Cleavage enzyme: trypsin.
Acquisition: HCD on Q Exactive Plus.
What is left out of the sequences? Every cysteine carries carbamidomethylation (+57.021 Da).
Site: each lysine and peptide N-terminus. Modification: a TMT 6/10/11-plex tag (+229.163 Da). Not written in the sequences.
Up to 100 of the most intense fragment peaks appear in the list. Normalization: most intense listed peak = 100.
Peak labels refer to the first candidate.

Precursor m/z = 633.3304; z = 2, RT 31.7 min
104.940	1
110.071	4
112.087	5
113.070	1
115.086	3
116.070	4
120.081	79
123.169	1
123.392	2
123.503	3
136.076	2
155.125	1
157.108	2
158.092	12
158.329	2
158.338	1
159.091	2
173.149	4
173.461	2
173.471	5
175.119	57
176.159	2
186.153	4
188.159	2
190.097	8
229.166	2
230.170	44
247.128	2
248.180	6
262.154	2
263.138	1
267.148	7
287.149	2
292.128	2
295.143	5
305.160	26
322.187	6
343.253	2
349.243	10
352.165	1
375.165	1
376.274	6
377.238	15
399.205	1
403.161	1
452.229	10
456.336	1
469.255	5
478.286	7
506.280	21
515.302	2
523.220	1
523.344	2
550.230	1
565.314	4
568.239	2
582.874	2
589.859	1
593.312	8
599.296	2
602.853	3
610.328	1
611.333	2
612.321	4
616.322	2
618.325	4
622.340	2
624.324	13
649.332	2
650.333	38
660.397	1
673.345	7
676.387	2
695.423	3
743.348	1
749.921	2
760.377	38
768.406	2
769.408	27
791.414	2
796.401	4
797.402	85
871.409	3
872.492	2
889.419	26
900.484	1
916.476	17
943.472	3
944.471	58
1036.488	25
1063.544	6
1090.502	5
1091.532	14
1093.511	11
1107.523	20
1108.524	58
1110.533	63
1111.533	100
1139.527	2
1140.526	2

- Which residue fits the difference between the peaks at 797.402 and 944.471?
  Delta = 147.069; match: phenylalanine (F) (residue mass 147.068).

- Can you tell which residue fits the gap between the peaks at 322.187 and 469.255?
  A residue mass of 147.068, that of phenylalanine (F), matches the observed gap of 147.068.

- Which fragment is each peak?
  797.402,b(5)
120.081,imm. F
944.471,b(6)
175.119,y(1)
230.170,cleaved tag
760.377,y(6)
650.333,b(4)
769.408,a(5)
305.160,y(2)-NH3
889.419,y(7)
506.280,b(2)
916.476,a(6)
377.238,b(1)
1091.532,b(7)
624.324,precursor-H2O++
158.092,y(1)-NH3
349.243,a(1)
452.229,y(3)-NH3
593.312,b(3)
673.345,y(5)
267.148,int. FF-CO
478.286,a(2)
322.187,y(2)
1063.544,a(7)
112.087,imm. R-NH3
295.143,int. FF
469.255,y(3)
565.314,a(3)
871.409,y(7)-H2O
616.322,y(4)
157.108,y(1)-H2O
622.340,a(4)
599.296,y(4)-NH3
292.128,int. SGF
352.165,int. GFF
743.348,y(6)-NH3

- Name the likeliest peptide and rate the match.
  FESGFFFR 99%

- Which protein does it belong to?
  Alpha-1,2-mannosyltransferase-like protein (CTHT_0037130, G0S7Q1, Chaetomium thermophilum), residues 231 to 238.

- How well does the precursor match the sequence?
  The m/z should be 633.3295 in theory, so the error is +1.5 ppm.

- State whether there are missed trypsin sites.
  None present.